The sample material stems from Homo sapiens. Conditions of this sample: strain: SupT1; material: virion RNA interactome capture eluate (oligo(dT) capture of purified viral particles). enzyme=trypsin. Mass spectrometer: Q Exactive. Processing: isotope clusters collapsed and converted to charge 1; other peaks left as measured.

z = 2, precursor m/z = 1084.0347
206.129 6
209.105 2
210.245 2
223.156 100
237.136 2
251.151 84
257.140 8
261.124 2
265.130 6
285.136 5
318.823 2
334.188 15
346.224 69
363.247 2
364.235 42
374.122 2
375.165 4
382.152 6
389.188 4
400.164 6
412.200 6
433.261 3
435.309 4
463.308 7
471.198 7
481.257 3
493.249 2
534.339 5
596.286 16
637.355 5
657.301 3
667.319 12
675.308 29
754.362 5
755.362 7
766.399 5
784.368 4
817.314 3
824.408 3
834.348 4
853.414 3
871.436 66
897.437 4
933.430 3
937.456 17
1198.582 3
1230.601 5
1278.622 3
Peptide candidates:
- HIIVACEGNPYVPVHFDASV [0.90]
Formula: C99H147N25O28S | Matched intensity: 87% | Cleavages seen: 9 of 19 | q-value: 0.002 | Precursor neutral mass: 2166.055 Da | Order not shown by the fragments: H1-I2, G8-N9, P10-V12, P13-V14, H15-V20
Peaks accounted for:
- 223.156: a2
- 237.136: int(VH)
- 251.151: b2
- 257.140: int(HF-CO)
- 261.124: int(PY)
- 285.136: int(HF)
- 334.188: int(PVH)
- 346.224: b3-H2O
- 364.235: b3
- 375.165: int(NPY)
- 400.164: int(HFD)
- 435.309: a4
- 463.308: b4
- 471.198: int(HFDA)
- 481.257: int(PVHF)
- 534.339: b5
- 596.286: int(PVHFD)
- 637.355: b6
- 657.301: y6-H2O
- 667.319: int(PVHFDA)
- 675.308: y6
- 766.399: b7
- 853.414: y8-H2O
- 871.436: y8
- 937.456: b9
- 1230.601: y11
- 1278.622: b12-H2O